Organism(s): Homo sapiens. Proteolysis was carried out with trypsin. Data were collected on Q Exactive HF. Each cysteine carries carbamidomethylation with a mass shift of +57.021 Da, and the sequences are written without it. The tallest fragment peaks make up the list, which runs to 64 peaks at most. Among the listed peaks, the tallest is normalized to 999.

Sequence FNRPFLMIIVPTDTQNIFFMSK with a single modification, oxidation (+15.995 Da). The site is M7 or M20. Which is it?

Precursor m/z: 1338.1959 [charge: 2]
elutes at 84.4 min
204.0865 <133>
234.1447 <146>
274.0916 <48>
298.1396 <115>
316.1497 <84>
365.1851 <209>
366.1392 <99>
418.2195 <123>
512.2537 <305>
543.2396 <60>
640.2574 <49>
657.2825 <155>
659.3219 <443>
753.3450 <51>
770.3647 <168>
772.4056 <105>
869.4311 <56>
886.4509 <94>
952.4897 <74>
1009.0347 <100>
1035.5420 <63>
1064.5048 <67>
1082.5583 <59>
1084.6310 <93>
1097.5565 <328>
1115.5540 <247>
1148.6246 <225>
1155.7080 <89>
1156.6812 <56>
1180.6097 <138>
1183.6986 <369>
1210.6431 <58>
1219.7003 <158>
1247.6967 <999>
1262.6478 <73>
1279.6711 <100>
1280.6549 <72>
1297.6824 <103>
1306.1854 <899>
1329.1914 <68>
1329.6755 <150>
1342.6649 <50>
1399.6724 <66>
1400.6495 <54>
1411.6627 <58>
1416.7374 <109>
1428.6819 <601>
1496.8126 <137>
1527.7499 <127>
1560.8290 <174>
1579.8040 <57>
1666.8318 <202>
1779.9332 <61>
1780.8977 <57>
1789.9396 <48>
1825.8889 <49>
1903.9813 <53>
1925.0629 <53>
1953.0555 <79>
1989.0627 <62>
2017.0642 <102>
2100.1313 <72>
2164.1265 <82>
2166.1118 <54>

The site of modification is M7; the peptide is FNRPFLM[Oxidation]IIVPTDTQNIFFMSK. y5 at 659.3219, b10 at 1247.6967 and y12 at 1428.6819 can be matched with the modification on M7, but not with it on M20.

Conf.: 99%
Fragment annotation:
ion	m/z
y2	234.14
y3	365.19
b3	418.22
y4	512.25
PTDTQ internal	543.24
PTDTQN internal	657.28
y5	659.32
y6	772.41
y7	886.45
b16++	952.49
b17++	1009.03
b8	1035.54
b18++	1082.56
b9-CH4SO	1084.63
y9	1115.55
b9	1148.62
b10-CH4SO	1183.70
a10	1219.70
b10	1247.70
precursor-CH4SO++	1306.19
precursor-H2O++	1329.19
precursor-NH3++	1329.68
y12-NH3	1411.66
y12	1428.68
y13	1527.75
b13	1560.83
b15	1789.94
b16	1903.98
b17-CH4SO	1953.06
a17	1989.06
b17	2017.06
b18-CH4SO	2100.13
b18	2164.13